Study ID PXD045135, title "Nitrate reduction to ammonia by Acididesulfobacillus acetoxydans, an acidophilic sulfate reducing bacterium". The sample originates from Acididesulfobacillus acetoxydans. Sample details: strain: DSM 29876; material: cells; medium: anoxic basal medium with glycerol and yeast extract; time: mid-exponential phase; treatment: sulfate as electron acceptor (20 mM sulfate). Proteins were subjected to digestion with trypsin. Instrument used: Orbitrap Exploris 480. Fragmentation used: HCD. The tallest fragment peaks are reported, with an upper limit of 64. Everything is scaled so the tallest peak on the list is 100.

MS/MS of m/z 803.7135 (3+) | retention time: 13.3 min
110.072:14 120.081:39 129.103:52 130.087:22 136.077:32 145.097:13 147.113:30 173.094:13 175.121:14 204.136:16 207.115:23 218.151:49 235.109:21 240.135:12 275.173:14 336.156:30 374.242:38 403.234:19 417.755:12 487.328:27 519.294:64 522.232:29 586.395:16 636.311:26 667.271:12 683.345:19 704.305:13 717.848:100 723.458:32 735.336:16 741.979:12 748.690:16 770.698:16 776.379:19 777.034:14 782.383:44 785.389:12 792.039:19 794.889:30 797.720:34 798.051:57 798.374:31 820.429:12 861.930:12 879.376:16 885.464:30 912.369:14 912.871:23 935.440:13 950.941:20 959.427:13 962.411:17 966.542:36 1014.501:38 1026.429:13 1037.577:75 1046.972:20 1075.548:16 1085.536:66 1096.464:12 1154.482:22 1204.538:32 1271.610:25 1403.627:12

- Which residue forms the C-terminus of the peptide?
  Lysine (K)

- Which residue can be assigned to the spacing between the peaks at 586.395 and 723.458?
  Taking the difference yields 137.063, in agreement with histidine (H), residue mass 137.059.

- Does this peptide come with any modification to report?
  Yes. The peptide carries the following: oxidation on M9 and dioxidation on W11.

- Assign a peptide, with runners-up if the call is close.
  1. FSEKNESGM[+15.9949]QW[+31.9898]ADQHVIGVAK (90%)

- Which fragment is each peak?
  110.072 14 immonium H
120.081 39 immonium F
129.103 52 y1-H2O
130.087 22 y1-NH3
136.077 32 unassigned
145.097 13 unassigned
147.113 30 y1
173.094 13 unassigned
175.121 14 unassigned
204.136 16 unassigned
207.115 23 a2
218.151 49 y2
235.109 21 b2
240.135 12 unassigned
275.173 14 unassigned
336.156 30 a3
374.242 38 y4
403.234 19 unassigned
417.755 12 unassigned
487.328 27 y5
519.294 64 y10²⁺
522.232 29 unassigned
586.395 16 y6
636.311 26 unassigned
667.271 12 unassigned
683.345 19 y12-H2O²⁺
704.305 13 unassigned
717.848 100 unassigned
723.458 32 y7
735.336 16 b6
741.979 12 unassigned
748.690 16 unassigned
770.698 16 unassigned
776.379 19 unassigned
777.034 14 unassigned
782.383 44 precursor-CH4SO³⁺
785.389 12 y14-H2O²⁺
792.039 19 unassigned
794.889 30 unassigned
797.720 34 precursor-H2O³⁺
798.051 57 precursor-H2O³⁺ iso1
798.374 31 unassigned
820.429 12 unassigned
861.930 12 unassigned
879.376 16 b8
885.464 30 unassigned
912.369 14 b15²⁺
912.871 23 b15²⁺ iso1
935.440 13 unassigned
950.941 20 y17-NH3²⁺
959.427 13 unassigned
962.411 17 unassigned
966.542 36 y9
1014.501 38 y18-H2O²⁺
1026.429 13 b9
1037.577 75 y10
1046.972 20 b18²⁺
1075.548 16 unassigned
1085.536 66 unassigned
1096.464 12 unassigned
1154.482 22 b10
1204.538 32 unassigned
1271.610 25 unassigned
1403.627 12 unassigned

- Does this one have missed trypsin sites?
  1 missed: after K4.